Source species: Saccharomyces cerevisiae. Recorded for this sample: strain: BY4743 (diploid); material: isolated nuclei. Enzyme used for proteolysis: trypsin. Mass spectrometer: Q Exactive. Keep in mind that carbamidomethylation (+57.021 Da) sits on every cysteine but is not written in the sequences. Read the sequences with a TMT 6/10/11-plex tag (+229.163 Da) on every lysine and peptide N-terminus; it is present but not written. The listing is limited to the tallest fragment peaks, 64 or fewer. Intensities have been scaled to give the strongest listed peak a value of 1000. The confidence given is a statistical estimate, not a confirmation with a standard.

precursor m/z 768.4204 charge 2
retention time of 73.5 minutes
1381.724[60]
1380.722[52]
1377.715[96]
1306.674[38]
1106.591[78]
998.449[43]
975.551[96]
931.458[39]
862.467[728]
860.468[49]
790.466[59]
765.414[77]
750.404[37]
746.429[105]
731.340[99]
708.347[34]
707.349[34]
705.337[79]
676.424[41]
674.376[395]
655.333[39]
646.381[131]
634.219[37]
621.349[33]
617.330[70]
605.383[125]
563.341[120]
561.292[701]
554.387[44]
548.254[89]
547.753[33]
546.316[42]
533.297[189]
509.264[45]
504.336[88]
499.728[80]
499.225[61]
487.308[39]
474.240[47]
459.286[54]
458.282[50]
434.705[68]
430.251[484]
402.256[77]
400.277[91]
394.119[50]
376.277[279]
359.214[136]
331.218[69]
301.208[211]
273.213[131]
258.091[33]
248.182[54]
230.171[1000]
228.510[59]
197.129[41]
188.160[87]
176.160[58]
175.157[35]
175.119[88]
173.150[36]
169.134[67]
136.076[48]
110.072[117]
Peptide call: AEMLPCTQK
Probability correct: 0.99
Competing matches: nothing close
Chemical formula: C60[13C]8H116N14[15N]2O19S2
Calculated mass: 1534.8253 Da
Bonds covered: 8 of 8
From protein: GMP synthase [glutamine-hydrolyzing] (GUA1, P38625)
Position in protein: 38-46
Organism: Saccharomyces cerevisiae
Precursor neutral mass: 1534.826 Da
Peptide ends: one end was not made by the enzyme
Marked peaks: 376.277: y(1) | 504.336: y(2) | 605.383: y(3) | 765.414: y(4) | 862.467: y(5) | 975.551: y(6) | 1106.591: y(7) | 301.208: b(1) | 430.251: b(2) | 561.292: b(3) | 674.376: b(4) | 931.458: b(6) | 487.308: y(2)-NH3 | 273.213: a(1) | 402.256: a(2) | 533.297: a(3) | 646.381: a(4) | 258.091: int PC | 230.171: tag ion